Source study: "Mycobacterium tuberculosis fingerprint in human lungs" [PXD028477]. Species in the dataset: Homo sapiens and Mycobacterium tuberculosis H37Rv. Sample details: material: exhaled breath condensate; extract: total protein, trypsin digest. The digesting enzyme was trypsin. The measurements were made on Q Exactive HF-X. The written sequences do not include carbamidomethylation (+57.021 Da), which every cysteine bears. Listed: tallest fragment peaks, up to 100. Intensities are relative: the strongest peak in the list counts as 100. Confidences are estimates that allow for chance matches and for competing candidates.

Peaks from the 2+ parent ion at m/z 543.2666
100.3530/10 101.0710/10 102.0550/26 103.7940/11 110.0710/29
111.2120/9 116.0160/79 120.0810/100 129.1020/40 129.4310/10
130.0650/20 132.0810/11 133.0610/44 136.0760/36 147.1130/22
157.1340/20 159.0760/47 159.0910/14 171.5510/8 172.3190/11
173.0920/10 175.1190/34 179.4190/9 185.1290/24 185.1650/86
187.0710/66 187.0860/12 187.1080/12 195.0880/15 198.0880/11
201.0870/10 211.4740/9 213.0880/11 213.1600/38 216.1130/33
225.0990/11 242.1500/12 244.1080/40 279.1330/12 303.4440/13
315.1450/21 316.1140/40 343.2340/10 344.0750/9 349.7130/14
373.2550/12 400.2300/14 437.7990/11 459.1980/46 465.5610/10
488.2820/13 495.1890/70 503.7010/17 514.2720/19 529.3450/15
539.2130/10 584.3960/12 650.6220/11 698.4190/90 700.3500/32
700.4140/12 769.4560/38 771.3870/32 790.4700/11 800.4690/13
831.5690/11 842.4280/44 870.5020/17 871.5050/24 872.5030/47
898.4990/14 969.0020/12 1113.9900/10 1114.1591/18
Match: GWAAWNPQR 99%
Mods: none
Error: -1.5 ppm
Share of listed intensity explained: 16%
Backbone bonds with an ion: 6 of 8
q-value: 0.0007
Protein match: methylmalonate-semialdehyde dehydrogenase (CoA acylating) (mmsA, O53816)
Protein positions: 57-65
Organism: Mycobacterium tuberculosis
Peak labels: 175.1190 (y1) | 400.2300 (y3) | 514.2720 (y4) | 700.3500 (y5) | 771.3870 (y6) | 842.4280 (y7) | 244.1080 (b2) | 315.1450 (b3) | 216.1130 (a2) | 101.0710 (Q immonium) | 159.0910 (W immonium)
Apparently also in the isolation window: DAEAPLDVVR, charge 2, m/z 542.79; its peaks: 187.0710 (b2) | 316.1140 (b3) | 373.2550 (y3) | 488.2820 (y4) | 698.4190 (y6) | 769.4560 (y7) | 898.4990 (y8)